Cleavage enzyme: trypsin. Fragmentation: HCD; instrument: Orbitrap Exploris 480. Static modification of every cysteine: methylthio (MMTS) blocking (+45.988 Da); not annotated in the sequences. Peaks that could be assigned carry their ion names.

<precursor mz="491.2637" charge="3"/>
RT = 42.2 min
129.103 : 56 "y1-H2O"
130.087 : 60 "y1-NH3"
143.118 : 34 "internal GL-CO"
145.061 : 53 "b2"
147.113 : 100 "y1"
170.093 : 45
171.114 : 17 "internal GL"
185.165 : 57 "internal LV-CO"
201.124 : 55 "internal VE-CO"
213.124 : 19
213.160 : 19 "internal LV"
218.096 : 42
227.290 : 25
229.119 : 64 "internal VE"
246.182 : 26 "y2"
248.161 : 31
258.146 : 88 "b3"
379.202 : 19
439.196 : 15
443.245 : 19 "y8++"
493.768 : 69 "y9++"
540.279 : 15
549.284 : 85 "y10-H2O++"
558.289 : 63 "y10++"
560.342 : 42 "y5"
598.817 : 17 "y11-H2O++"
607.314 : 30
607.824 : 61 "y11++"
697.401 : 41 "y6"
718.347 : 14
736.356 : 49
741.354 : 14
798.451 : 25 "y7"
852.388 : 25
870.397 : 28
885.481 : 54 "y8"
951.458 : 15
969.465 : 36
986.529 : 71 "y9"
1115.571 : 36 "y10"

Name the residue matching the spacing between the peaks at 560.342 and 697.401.
The gap amounts to 137.059; the matching residue is histidine (H) at residue mass 137.059.

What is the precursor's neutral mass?
1470.769 Da, calculated as (m/z − 1.00728) × 3.

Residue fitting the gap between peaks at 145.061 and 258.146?
Gap of 113.085 observed, consistent with residue mass 113.084 for leucine or isoleucine (L/I).

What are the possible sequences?
1. SGLVETSTHSNLVK - 99%